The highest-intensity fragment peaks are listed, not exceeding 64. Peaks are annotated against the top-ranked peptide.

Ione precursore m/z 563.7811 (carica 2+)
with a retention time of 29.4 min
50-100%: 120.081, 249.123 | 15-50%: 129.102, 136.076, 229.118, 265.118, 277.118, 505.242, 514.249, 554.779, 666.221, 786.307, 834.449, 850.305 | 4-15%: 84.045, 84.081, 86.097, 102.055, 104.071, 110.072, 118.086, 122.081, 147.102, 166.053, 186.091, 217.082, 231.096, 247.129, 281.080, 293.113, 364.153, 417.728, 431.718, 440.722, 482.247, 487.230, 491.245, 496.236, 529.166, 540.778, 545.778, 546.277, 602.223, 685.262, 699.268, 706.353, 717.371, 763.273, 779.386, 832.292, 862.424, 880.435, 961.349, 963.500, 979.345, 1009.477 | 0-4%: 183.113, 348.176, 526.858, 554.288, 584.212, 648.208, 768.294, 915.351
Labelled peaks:
118.09 → y1
247.13 → y2
348.18 → y3
706.35 → y6
834.45 → y7
417.73 → y7(2+)
963.50 → y8
482.25 → y8(2+)
293.11 → b2
779.39 → b6
880.44 → b7
440.72 → b7(2+)
1009.48 → b8
505.24 → b8(2+)
229.12 → y2-18
862.42 → b7-18
431.72 → b7-18(2+)
496.24 → b8-18(2+)
265.12 → a2
554.78 → prec-18(2+)
84.05 → imm. E-18
84.08 → imm. K-17
102.06 → imm. E
136.08 → imm. Y
Rank 1: YEKRMATEV (almost certain)
Chemical formula: C48H79N13O16S; Calculated monoisotopic mass: 1125.5488 Da; Backbone bonds with an ion: 6 of 8; Residues the ladder does not order: R4-A6

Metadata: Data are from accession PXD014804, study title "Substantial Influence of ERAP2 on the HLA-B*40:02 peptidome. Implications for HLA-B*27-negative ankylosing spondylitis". Organism of origin: Homo sapiens. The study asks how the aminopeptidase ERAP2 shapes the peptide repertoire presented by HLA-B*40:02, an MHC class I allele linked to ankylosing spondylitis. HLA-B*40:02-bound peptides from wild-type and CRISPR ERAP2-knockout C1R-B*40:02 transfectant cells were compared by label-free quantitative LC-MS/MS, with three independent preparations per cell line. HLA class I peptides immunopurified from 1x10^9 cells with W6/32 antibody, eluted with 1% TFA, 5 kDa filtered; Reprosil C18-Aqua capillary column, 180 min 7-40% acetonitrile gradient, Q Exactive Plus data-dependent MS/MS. The samples were not digested with a protease. Fragmentation by HCD.